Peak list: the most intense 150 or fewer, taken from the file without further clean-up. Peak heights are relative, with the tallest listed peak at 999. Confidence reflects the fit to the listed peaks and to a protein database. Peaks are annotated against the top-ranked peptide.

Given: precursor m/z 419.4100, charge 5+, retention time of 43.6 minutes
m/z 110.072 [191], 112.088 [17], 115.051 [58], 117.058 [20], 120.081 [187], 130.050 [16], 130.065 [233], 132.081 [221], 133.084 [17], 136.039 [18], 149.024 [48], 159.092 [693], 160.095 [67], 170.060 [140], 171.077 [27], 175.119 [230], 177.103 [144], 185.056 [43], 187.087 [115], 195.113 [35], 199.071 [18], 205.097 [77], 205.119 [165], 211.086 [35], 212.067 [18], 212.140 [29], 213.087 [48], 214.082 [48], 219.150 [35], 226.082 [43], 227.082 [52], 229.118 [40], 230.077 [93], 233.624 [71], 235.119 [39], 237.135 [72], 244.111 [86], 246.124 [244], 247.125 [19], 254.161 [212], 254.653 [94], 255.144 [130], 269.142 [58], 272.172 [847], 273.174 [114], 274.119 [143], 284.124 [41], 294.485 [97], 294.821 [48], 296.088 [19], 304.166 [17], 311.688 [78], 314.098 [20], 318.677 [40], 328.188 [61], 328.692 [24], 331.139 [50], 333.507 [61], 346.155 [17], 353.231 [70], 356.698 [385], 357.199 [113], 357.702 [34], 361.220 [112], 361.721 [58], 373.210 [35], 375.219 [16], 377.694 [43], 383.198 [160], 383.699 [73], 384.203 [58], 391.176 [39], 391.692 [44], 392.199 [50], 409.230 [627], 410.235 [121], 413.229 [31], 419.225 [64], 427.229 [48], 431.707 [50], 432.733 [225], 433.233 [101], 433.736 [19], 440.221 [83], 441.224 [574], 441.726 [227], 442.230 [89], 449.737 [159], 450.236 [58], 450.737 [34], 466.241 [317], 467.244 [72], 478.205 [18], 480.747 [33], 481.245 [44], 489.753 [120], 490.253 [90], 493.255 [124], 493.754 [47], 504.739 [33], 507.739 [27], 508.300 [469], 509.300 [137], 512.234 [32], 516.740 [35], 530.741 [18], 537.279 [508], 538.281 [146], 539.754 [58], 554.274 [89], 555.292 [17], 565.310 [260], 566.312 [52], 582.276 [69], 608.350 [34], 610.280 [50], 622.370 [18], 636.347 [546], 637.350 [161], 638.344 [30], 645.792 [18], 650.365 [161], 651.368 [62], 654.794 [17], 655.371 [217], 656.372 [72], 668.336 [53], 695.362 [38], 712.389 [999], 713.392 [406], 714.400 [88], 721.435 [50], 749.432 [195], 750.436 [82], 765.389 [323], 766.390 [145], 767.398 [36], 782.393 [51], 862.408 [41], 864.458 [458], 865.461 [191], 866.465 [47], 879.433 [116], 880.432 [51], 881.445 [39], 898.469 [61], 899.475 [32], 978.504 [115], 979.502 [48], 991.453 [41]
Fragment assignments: y6 (712.389), y2 (272.172), Imm-W (159.092), y3 (409.230), y7-NH3(2+) (441.224), b6 (636.347), internal-PRPDA (537.279), y4 (508.300), b8 (864.458), y6 iso1 (713.392), y6(2+) (356.698), internal-PRPD (466.241), b5 (565.310), internal-SW-CO (246.124), y1 (175.119), y7-NH3(2+) iso1 (441.726), b8(2+) (432.733), y5 (655.371), y2-H2O (254.161), b7 (749.432), b8 iso1 (865.461), Imm-H (110.072), Imm-F (120.081), y3(2+) (205.119), b6 iso1 (637.350), internal-PRPDAL (650.365), y7(2+) (449.737), internal-PRPDA iso1 (538.281), internal-GF-CO (177.103), internal-SW (274.119), y4 iso1 (509.300), y2-NH3 (255.144), y8(2+) (493.255), y3 iso1 (410.235), b9(2+) (489.753), b9 (978.504), y2 iso1 (273.174), y6(2+) iso1 (357.199), b8(2+) iso1 (433.233), y4(2+) (254.653), internal-DN (230.077), b9(2+) iso1 (490.253), y7-NH3(2+) iso2 (442.230), b10(2+) (554.274), y6 iso2 (714.400), b7 iso1 (750.436), internal-GF (205.097), y5 iso1 (656.372), internal-VH (237.135), internal-PRPD iso1 (467.244), b3 (353.231), Imm-W iso1 (160.095), internal-PRPDAL iso1 (651.368), y5(2+) (328.188), y7 (898.469), y7(2+) iso1 (450.236), internal-FVH (384.203), b5 iso1 (566.312), a7 (721.435), internal-SWG (331.139), internal-PD (213.087), b9 iso1 (979.502), y8(2+) iso1 (493.754), b8 iso2 (866.465), b9-NH3(2+) (481.245), internal-PDA (284.124), b6(2+) (318.677), internal-LD (229.118), internal-HP (235.119), internal-WGF (391.176), y6-NH3 (695.362), y6(2+) iso2 (357.702), y7(2+) iso2 (450.737), a6 (608.350), b9-H2O(2+) (480.747), y7 iso1 (899.475), internal-PDALD (512.234), y5-NH3 (638.344), y5(2+) iso1 (328.692), internal-SW-CO iso1 (247.125), b8(2+) iso2 (433.736), Imm-R-NH3 (112.088), internal-GFV (304.166), b7(2+) (375.219)
Best candidate: VPRPDALDNESWGFVHPR isolated at M+1
Match confidence: 0.75
Other candidates: VPRPDALDN[Deamidated]ESWGFVHPR (confidence 0.15)
Deamidation and a 13C precursor both add about 1 Da.
Source protein: Reticulophagy regulator 3 (RETREG3, Q86VR2)
Residues: 116-133

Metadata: The specimen is from Homo sapiens. Protease for the digest: trypsin. MS2 fragmentation method: HCD.